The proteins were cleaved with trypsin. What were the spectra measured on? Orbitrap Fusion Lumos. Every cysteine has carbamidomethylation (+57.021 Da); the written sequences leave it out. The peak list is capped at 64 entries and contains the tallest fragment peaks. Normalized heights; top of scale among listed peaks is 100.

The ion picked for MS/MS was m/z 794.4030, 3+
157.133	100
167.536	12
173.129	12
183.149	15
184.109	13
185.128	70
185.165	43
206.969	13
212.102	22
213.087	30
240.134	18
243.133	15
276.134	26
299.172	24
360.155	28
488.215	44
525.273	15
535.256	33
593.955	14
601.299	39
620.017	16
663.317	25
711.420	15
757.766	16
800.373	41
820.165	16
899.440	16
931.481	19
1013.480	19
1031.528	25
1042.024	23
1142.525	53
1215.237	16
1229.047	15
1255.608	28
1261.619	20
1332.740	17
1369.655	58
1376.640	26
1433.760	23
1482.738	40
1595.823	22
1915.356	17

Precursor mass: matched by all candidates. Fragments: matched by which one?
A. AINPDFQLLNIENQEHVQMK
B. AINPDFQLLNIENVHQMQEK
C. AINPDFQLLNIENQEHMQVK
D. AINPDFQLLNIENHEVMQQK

B - AINPDFQLLNIENVHQMQEK. Matches among the b and y ions: 10 for A, 12 for B, 10 for C and 10 for D.

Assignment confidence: very strong, 99%
Explained peaks:
m/z 157.133: a2
m/z 185.128: b2
m/z 1369.655: y11
m/z 1142.525: y9
m/z 488.215: internal PDFQ
m/z 800.373: y6
m/z 601.299: internal PDFQL
m/z 535.256: y4
m/z 213.087: internal PD
m/z 360.155: internal PDF
m/z 1255.608: y10
m/z 276.134: internal FQ
m/z 663.317: y5
m/z 299.172: b3
m/z 1042.024: y17++
m/z 212.102: internal NP
m/z 1595.823: y13
m/z 1013.480: y8
m/z 899.440: y7
m/z 243.133: internal IE
m/z 184.109: internal NP-CO